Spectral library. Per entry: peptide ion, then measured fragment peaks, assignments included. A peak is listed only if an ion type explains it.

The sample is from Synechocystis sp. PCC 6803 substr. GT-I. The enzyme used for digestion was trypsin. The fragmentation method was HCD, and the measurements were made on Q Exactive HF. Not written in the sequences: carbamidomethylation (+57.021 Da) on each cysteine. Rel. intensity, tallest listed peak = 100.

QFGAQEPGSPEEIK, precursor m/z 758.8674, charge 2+
120.081 2 immonium F
129.066 4 int. GA
129.103 6 y1-H2O
130.086 7 y1-NH3
147.113 9 y1
200.103 2 int. AQ
248.140 21 a2
257.125 7 int. GAQ
258.109 13 int. QE
258.124 5 b2-H2O
259.108 10 b2-NH3
260.197 8 y2
276.135 12 b2
316.129 13 b3-NH3
329.146 2 int. AQE
333.156 7 b3
356.145 7 int. PEE
371.230 2 y3-H2O
386.164 2 int. GAQE
387.166 19 b4-NH3
389.240 3 y3
404.193 11 b4
514.240 2 b5-H2O
515.223 11 b5-NH3
597.252 7 int. PGSPEE
615.335 23 y5
643.282 8 b6-H2O
644.270 9 b6-NH3
661.297 2 b6
702.367 3 y6
749.862 35 p-H2O^2+
838.429 4 y8-H2O
856.441 100 y8
884.391 5 b9-H2O
967.478 11 y9-H2O
985.485 15 y9
1095.525 2 y10-H2O
1096.515 13 y10-NH3
1113.547 5 y10
1184.578 2 y11
1239.525 5 b12-H2O
1241.606 19 y12
Reliability: confident

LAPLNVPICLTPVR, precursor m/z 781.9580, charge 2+
157.134 3 a2
175.119 3 y1
185.129 4 b2
282.181 5 b3
325.187 33 int. PLN
371.241 4 y3
424.255 18 int. PLNV
472.288 3 y4
478.272 4 y8^2+
492.281 3 b5-NH3
591.350 3 b6-NH3
608.376 4 b6
689.897 11 y12^2+
745.401 3 y6
858.483 3 y7
955.540 100 y8
1054.613 9 y9
1168.652 18 y10
1281.732 4 y11
1378.788 3 y12
Reliability: confident